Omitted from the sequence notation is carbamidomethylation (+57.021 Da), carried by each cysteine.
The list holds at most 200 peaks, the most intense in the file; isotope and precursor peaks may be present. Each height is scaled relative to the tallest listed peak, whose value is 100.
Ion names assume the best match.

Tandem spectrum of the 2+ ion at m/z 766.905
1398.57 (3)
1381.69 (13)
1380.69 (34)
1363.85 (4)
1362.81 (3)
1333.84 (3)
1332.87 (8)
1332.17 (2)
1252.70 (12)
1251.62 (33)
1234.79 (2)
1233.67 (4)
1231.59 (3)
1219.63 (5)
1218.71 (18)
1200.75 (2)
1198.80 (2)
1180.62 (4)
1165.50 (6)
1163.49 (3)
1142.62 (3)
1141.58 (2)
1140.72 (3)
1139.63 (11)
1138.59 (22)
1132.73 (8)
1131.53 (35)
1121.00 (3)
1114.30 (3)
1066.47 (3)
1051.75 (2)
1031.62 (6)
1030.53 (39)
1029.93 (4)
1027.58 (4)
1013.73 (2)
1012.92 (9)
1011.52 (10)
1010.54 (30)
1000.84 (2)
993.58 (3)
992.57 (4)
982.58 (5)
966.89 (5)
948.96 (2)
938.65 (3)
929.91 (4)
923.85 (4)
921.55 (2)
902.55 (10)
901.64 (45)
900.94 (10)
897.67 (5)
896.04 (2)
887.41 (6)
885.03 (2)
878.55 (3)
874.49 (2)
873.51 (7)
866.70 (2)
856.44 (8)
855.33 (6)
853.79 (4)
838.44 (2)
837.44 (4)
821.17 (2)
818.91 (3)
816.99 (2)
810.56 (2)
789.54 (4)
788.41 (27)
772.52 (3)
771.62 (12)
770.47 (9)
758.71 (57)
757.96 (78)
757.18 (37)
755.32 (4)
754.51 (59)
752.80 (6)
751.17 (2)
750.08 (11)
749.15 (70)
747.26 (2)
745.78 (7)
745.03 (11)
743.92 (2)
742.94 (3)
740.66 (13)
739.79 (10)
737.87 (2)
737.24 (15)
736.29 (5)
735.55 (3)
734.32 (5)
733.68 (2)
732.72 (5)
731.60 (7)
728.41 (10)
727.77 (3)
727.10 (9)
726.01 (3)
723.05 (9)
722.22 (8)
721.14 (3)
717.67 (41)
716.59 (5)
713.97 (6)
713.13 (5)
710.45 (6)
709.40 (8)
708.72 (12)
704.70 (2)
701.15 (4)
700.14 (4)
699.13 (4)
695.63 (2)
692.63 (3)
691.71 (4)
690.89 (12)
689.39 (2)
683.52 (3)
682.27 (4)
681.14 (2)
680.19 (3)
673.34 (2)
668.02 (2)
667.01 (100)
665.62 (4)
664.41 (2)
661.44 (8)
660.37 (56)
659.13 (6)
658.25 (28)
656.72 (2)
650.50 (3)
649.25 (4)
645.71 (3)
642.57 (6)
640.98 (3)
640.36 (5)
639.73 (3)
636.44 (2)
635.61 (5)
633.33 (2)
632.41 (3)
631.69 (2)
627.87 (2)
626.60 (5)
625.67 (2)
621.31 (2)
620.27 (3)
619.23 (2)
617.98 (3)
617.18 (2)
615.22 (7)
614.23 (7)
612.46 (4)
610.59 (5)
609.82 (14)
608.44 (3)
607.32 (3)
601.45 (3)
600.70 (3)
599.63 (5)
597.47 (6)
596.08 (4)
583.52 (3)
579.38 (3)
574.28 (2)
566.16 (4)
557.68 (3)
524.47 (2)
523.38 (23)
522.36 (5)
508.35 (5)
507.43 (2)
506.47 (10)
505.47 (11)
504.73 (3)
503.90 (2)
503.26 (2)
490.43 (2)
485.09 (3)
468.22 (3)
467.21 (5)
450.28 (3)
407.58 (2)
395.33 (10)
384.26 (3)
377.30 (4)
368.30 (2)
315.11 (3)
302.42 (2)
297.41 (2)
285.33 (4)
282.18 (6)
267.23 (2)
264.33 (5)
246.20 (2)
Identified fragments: 282.18 = y2, 395.33 = y3, 523.38 = y4, 660.37 = y5, 788.41 = y6, 901.64 = y7, 1030.53 = y8, 1131.53 = y9, 1218.71 = y10, 609.82 = y10^2+, 1332.87 = y11, 667.01 = y11^2+, 717.67 = y12^2+, 315.11 = b3, 503.26 = b5, 873.51 = b8, 1010.54 = b9, 1138.59 = b10, 1251.62 = b11, 1380.69 = b12, 690.89 = b12^2+, 377.30 = y3-18, 770.47 = y6-18, 384.26 = b4-18, 728.41 = b7-17, 856.44 = b8-17, 1233.67 = b11-18, 757.96 = precursor-18^2+, 524.47 = y4 iso1, 661.44 = y5 iso1, 789.54 = y6 iso1, 874.49 = b8 iso1, 902.55 = y7 iso1, 1011.52 = b9 iso1, 1031.62 = y8 iso1, 1139.63 = b10 iso1, 1219.63 = y10 iso1, 1234.79 = b11-18 iso1, 1252.70 = b11 iso1, 1333.84 = y11 iso1, 1381.69 = b12 iso1
Peptide candidates:
- VTNSTELQHQLEK(+6.02) - very high, 99%
Theoretical neutral mass: 1531.7938 Da
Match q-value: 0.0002
Protein match: Early endosome antigen 1 (Eea1, Q8BL66)
Location: 473-485
Residues the ladder does not order: none

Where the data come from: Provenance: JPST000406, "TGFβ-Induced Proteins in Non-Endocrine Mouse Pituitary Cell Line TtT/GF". In terms of species, the sample is from Mus musculus. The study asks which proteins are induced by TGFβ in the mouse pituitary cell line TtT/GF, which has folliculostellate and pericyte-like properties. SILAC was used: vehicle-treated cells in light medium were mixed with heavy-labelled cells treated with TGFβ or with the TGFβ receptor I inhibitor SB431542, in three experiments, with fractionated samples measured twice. Digested with trypsin. Note that the instrument was LTQ Orbitrap. Expect fragment mass errors of up to 0.5 m/z.